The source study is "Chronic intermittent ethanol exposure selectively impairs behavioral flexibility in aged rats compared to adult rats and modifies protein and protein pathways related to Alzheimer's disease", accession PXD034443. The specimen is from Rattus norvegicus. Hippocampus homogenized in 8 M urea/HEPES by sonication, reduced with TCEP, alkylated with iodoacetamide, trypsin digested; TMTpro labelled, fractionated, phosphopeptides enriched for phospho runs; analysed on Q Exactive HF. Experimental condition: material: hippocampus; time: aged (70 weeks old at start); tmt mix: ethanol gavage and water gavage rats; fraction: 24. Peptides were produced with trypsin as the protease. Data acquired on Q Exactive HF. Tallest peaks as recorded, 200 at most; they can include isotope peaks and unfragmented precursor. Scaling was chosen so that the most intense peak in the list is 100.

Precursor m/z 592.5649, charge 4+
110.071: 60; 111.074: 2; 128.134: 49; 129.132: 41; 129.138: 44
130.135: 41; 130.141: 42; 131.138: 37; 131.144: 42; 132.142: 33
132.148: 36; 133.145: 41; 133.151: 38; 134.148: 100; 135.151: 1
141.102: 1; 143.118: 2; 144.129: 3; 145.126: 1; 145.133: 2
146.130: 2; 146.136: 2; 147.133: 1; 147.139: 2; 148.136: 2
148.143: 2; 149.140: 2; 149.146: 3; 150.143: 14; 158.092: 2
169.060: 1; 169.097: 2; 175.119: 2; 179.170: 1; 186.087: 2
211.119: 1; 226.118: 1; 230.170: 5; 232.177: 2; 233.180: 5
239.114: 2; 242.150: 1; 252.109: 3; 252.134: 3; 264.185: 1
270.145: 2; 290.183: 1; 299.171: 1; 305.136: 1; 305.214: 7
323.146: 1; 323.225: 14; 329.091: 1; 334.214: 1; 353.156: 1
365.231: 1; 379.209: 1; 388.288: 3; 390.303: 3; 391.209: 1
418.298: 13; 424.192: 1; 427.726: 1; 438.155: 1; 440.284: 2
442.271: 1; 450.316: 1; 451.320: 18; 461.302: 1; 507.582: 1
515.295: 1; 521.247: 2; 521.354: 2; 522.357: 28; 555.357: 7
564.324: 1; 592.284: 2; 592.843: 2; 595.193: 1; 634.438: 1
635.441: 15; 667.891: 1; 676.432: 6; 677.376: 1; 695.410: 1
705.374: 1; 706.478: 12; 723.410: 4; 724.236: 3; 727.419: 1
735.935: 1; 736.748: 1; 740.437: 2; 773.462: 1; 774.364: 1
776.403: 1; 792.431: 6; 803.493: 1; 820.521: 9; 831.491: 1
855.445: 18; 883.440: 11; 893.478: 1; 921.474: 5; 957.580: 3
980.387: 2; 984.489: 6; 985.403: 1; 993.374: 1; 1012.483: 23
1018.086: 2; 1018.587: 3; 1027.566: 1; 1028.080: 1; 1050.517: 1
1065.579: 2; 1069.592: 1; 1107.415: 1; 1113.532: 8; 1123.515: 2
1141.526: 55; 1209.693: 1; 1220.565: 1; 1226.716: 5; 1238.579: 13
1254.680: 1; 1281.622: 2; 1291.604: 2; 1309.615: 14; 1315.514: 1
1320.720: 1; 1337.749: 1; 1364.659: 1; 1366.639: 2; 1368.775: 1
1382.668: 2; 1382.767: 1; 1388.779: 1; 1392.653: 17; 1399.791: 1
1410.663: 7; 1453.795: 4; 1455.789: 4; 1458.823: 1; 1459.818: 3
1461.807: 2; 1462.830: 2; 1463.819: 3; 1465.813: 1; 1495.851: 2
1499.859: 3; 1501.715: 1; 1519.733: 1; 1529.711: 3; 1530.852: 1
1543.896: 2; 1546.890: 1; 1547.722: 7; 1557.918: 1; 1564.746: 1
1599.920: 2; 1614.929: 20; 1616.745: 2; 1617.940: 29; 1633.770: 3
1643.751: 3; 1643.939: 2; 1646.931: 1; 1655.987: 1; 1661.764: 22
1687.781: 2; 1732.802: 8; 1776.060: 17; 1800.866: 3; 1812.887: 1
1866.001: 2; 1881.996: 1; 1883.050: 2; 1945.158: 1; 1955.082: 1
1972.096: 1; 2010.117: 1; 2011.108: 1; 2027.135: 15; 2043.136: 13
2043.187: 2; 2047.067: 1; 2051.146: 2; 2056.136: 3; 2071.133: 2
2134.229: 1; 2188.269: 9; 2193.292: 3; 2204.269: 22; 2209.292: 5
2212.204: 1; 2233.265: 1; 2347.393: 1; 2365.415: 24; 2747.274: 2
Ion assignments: Imm-H (110.071) | Imm-H M+1 (111.074) | reporter (128.134) | reporter (129.132) | reporter (129.138) | reporter (130.135) | reporter (130.141) | reporter (131.138) | reporter (131.144) | reporter (132.142) | reporter (132.148) | reporter (133.145) | reporter (133.151) | reporter (134.148) | reporter (135.151) | internal-PA-CO (141.102) | internal-NA-CO (158.092) | internal-E[-18.0106]G (169.060) | internal-PA (169.097) | internal-NA (186.087) | internal-TH-CO (211.119) | internal-TH (239.114) | internal-HN (252.109) | internal-PAT-H2O (252.134) | internal-PAT (270.145) | internal-NAL (299.171) | whole tag (305.214) | internal-HNA (323.146) | internal-E[-18.0106]GC[+57.0215] (329.091) | internal-THN (353.156) | a1 (390.303) | b1 (418.298) | internal-ATHN (424.192) | y1 (451.320) | internal-PATHN (521.247) | y2 (522.357) | b2 (555.357) | internal-PATHNA (592.284) | y3 (635.441) | a4 (695.410) | y4 (706.478) | b4 (723.410) | b11^2 (774.364) | y5-NH3 (803.493) | y5 (820.521) | a5 (855.445) | b5 (883.440) | y6 (957.580) | a6 (984.489) | b6 (1012.483) | a7 (1113.532) | b7-H2O (1123.515) | b7 (1141.526) | y9-NH3 (1209.693) | b8-H2O (1220.565) | y9 (1226.716) | b8 (1238.579) | a9 (1281.622) | b9-H2O (1291.604) | b9 (1309.615) | y10-H2O (1337.749) | a10 (1382.668) | b10-H2O (1392.653) | b10 (1410.663) | a11 (1519.733) | b11-H2O (1529.711) | b11 (1547.722) | a12 (1633.770) | b12-H2O (1643.751) | b12 (1661.764) | b13 (1732.802) | y14 (1812.887)
Ranking:
1. [+304.2071]-IHE[-18.0106]GC[+57.0215]EEPATHNALAK[+304.2071] (confidence 85%)
PTMs: a TMTpro tag on the N-terminus, dehydration on E3, carbamidomethylation on C5 and a TMTpro tag on K16
Theoretical neutral mass: 2366.2298 Da
Bond coverage: 14 of 15
Species: Rattus norvegicus